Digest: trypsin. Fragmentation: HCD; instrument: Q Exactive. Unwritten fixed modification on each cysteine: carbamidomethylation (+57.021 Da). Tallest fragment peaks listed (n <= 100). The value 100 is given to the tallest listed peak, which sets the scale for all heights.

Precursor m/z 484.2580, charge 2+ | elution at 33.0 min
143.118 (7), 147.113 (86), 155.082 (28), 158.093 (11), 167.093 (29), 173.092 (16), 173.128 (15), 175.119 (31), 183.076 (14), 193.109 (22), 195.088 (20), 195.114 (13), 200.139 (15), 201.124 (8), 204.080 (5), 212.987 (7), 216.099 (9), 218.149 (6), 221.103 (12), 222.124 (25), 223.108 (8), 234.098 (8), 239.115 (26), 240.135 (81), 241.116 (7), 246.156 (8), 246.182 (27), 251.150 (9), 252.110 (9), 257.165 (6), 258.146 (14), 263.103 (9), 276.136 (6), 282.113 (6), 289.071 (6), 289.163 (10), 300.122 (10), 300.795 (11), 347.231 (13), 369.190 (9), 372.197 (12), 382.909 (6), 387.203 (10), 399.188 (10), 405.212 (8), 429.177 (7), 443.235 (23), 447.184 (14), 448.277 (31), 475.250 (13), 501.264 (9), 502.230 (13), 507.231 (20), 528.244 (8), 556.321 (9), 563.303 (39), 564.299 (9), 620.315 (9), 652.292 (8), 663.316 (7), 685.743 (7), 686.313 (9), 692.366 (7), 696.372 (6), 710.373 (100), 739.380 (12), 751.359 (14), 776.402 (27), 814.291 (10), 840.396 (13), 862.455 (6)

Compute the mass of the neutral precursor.
The value is 966.501 Da, the product of (m/z − 1.00728) and 2.

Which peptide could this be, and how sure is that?
EKFDTTVK
Posterior probability: 0.99

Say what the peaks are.
147.11 → y1 +K
246.18 → y2 +V
347.23 → y3 +T
448.28 → y4 +T
563.30 → y5 +D
710.37 → y6 +F
258.15 → b2 +EK
405.21 → b3 +F
692.37 → y6-H2O
240.14 → b2-H2O
241.12 → b2-NH3
387.20 → b3-H2O
502.23 → b4-H2O
252.11 → b4-NH3^2+
475.25 → precursor-H2O^2+
173.13 → int. TV-CO
201.12 → int. TV
263.10 → int. FD

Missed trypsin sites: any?
1, namely after K2.

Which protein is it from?
Carnitine O-palmitoyltransferase 2, mitochondrial (Cpt2, P18886), residues 432 to 439.

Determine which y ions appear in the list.
y1, y2, y3, y4, y5 and y6.

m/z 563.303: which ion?
The ion observed at m/z 563.303 is y5. It represents the last 5 residues (DTTVK), charge 1+.